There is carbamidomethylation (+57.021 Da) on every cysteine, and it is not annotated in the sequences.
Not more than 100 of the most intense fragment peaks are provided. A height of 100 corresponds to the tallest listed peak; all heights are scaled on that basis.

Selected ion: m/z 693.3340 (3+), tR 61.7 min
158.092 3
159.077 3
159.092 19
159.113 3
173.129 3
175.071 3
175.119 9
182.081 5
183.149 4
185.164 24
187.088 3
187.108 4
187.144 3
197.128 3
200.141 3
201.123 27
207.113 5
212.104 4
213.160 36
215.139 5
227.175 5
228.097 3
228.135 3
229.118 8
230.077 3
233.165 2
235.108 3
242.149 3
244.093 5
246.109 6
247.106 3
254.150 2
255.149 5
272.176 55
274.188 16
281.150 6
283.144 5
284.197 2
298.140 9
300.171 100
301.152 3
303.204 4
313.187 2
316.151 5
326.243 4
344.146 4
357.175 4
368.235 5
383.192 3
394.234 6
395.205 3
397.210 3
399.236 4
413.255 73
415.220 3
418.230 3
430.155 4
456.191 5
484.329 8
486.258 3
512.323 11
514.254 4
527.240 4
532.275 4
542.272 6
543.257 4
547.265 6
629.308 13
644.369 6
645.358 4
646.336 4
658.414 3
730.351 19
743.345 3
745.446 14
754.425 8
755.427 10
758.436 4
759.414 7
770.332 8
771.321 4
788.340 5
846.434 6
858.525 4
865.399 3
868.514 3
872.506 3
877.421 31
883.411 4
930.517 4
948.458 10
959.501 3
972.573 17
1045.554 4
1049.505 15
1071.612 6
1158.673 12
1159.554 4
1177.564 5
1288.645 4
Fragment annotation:
y1 175.119
y3 395.205
y4 542.272
y5 629.308
y6 730.351
y7 877.421
y8 948.458
y9 1049.505
y10 1177.564
b3 246.109
b8 788.340
y1-NH3 158.092
y10-H2O 1159.554
b3-H2O 228.097
b8-H2O 770.332
b8-NH3 771.321
b9-H2O 883.411
Candidates, best first:
1) SGTIDANELQTAFTSFGYR: 99%
Elemental formula: C91H136N24O32 | Precursor error: +2.4 ppm | Bond coverage: 11 of 18 | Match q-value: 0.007 | Precursor neutral mass: 2076.980 Da

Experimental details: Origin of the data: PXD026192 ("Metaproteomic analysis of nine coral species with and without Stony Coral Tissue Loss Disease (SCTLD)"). Coral skeleton with tissue was lysed in 5% SDS by brushing and tip sonication, then reduced (DTT), alkylated (CAA) and trypsin-digested on micro S-traps; label-free bottom-up LC-MS/MS on an Orbitrap Fusion Lumos. Sample details: organism: Meandrina meandrites; material: coral nubbin (tissue with skeleton). Peptides were produced with trypsin as the protease. Acquired on Orbitrap Fusion Lumos.